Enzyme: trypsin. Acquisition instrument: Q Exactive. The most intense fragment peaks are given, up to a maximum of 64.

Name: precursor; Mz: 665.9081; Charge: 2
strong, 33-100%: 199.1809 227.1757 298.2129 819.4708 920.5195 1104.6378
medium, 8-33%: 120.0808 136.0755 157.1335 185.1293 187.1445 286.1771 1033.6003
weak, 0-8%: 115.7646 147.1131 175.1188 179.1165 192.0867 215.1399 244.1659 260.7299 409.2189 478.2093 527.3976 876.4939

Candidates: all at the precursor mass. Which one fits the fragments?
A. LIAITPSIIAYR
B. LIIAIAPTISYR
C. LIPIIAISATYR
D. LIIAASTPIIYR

Final answer: A, LIAITPSIIAYR. Matched fragment ions of the b and y series: 8 for A, 4 for B, 3 for C and 4 for D.

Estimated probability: 0.99
Ion assignments: 136.0755 (immonium Y) | 157.1335 (int. IA-CO) | 175.1188 (y(1)) | 185.1293 (int. IA) | 187.1445 (int. IT-CO) | 199.1809 (a(2)) | 215.1399 (int. IT) | 227.1757 (b(2)) | 286.1771 (int. AIT) | 298.2129 (b(3)) | 409.2189 (y(3)) | 819.4708 (y(7)) | 920.5195 (y(8)) | 1033.6003 (y(9)) | 1104.6378 (y(10))